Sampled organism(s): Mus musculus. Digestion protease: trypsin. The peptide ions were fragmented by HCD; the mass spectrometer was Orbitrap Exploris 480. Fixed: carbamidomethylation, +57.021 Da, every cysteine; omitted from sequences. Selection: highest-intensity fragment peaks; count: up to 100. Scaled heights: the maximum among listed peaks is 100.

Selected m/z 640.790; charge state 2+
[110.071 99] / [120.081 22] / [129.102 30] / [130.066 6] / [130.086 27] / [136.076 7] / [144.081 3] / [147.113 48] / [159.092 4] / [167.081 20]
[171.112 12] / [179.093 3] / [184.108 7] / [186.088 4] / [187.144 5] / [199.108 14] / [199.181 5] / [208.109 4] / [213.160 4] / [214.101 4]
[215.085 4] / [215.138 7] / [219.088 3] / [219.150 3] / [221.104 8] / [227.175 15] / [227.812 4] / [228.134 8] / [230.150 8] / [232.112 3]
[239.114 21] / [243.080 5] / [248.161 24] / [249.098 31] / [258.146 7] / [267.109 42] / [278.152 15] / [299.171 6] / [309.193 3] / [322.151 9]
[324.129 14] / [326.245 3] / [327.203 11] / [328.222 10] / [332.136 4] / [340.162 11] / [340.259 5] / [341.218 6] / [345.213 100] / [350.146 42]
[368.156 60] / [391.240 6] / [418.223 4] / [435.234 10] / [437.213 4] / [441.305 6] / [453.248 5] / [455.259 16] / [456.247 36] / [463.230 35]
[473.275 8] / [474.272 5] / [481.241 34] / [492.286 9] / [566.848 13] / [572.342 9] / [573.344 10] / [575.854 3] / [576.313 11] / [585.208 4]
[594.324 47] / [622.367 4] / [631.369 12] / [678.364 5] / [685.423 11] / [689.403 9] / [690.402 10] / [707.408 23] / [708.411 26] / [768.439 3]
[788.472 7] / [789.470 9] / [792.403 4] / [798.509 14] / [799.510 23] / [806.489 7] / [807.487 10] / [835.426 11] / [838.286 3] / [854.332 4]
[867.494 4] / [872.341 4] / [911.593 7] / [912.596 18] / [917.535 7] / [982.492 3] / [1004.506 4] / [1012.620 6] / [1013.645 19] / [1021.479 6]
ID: QMDNNWTLMK
ID confidence: 90%
Mods: none; Molecular formula: C54H85N15O17S2; Calculated mass: 1279.5689 Da; Order not fixed by the main ion series: Q1-M2, D3-N4
Peak identities:
- y1, 147.113
- y1-H2O, 129.102
- y1-NH3, 130.086
- y2, 278.152
- y4, 492.286
- y3, 391.240
- y8, 1021.479
- b2-NH3, 243.080
- y5, 678.364
- y4-H2O, 474.272
- b5-H2O, 585.208
- y6, 792.403
- b7-H2O, 872.341
- imm W, 159.092
- a2, 232.112